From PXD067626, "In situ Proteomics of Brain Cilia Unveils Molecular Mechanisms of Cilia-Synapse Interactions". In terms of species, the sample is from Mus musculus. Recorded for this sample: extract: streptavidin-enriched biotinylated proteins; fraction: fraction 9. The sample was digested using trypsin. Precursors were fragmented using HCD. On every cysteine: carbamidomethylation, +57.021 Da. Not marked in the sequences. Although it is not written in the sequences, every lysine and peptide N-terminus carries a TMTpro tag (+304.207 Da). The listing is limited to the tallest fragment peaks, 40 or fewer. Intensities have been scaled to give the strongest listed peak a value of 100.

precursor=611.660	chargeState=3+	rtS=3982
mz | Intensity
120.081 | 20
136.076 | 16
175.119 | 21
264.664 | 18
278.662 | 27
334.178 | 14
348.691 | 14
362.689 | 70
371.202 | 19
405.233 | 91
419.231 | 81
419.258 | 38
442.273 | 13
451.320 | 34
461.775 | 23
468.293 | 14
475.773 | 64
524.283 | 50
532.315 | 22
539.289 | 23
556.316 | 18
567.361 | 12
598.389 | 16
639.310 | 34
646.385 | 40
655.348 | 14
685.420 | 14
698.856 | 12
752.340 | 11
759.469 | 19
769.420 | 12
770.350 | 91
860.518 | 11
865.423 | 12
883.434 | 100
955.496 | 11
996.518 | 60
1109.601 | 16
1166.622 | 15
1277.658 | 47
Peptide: NHQ(-nh3)GLLLMDTTFR, high
Theoretical neutral mass: 1831.9575 Da | Intensity explained: 70% | Bonds covered: 10 of 12 | Precursor neutral mass: 1831.958 Da
Fragment annotation:
| m/z | ion |
|---|---|
| 120.081 | immonium F |
| 175.119 | y1 |
| 278.662 | b2++ |
| 334.178 | b3++ |
| 362.689 | b4++ |
| 419.231 | b5++ |
| 419.258 | b1 |
| 475.773 | b6++ |
| 524.283 | y4 |
| 532.315 | b7++ |
| 539.289 | b2-NH3 |
| 556.316 | b2 |
| 639.310 | y5 |
| 655.348 | b9++ |
| 698.856 | y12-H2O++ |
| 752.340 | y6-H2O |
| 770.350 | y6 |
| 865.423 | y7-H2O |
| 883.434 | y7 |
| 996.518 | y8 |
| 1109.601 | y9 |
| 1166.622 | y10 |
| 1277.658 | y11 |